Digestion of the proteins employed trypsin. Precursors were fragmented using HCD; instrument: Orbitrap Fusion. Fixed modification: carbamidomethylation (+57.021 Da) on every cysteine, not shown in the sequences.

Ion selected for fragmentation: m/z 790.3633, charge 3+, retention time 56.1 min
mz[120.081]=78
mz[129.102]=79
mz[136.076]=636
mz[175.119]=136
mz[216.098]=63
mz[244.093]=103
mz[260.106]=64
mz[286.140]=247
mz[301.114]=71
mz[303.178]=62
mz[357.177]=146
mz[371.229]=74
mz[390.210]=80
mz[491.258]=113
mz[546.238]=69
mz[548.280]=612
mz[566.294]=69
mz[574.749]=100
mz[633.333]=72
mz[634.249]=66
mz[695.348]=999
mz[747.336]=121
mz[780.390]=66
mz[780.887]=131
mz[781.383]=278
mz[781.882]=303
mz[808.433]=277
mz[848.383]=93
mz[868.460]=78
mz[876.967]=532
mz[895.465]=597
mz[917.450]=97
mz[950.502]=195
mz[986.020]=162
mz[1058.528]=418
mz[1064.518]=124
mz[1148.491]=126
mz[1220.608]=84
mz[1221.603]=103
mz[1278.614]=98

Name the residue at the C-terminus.
Arginine [R].

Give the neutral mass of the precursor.
The calculation (m/z − 1.00728) × 3 returns 2368.068 Da.

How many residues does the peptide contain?
A total of 21 residues.

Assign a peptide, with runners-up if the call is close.
  M[+15.9949]DKDQLTNEGYYSIFGTSGAR (prob. 0.99)

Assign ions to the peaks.
m/z 120.08: imm F
m/z 136.08: imm Y
m/z 175.12: y1
m/z 216.10: int TN
m/z 244.09: int DQ
m/z 301.11: int NEG
m/z 303.18: y3
m/z 357.18: int DQL
m/z 390.21: y4
m/z 491.26: y5
m/z 546.24: b9(2+)
m/z 548.28: y6
m/z 574.75: b10(2+)
m/z 634.25: b5
m/z 695.35: y7
m/z 747.34: b6
m/z 808.43: y8
m/z 848.38: b7
m/z 895.47: y9
m/z 1058.53: y10
m/z 1148.49: b10
m/z 1278.61: y12

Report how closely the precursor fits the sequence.
Against the calculated m/z of 790.3620, the error is +1.7 ppm.